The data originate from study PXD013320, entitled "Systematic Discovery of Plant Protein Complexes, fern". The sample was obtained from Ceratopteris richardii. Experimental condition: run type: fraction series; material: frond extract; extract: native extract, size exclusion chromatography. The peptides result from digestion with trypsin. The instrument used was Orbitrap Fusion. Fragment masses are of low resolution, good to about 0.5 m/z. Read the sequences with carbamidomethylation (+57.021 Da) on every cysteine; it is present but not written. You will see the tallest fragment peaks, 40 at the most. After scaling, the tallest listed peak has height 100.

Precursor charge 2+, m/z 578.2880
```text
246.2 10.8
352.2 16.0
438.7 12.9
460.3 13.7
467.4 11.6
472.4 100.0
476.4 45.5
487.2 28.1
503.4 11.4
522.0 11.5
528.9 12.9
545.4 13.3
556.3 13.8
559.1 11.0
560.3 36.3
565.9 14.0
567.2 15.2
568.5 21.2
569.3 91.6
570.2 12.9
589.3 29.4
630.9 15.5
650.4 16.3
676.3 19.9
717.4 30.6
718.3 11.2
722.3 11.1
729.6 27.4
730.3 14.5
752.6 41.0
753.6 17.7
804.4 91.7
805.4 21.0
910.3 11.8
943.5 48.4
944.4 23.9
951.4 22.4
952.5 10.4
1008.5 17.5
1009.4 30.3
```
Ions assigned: y2 +VK = 246.2 | y4 +DV = 460.3 | y5 +E = 589.3 | y6 +Q = 717.4 | y7 +S = 804.4 | y8 +F = 951.4 | y8^2 = 476.4 | y9 +G = 1008.5 | b3 +FGF = 352.2 | b5 +SQ = 567.2 | b8 +EDV = 910.3 | b9 +V = 1009.4 | precursor-H2O^2 = 569.3 | y6 13C = 718.3 | y7 13C = 805.4 | y8 13C = 952.5
Call: FGFSQEDVVK [secure]
Bonds covered: 8 of 9; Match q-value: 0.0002; Species: Ceratopteris richardii; Residues the ladder does not order: D7-V8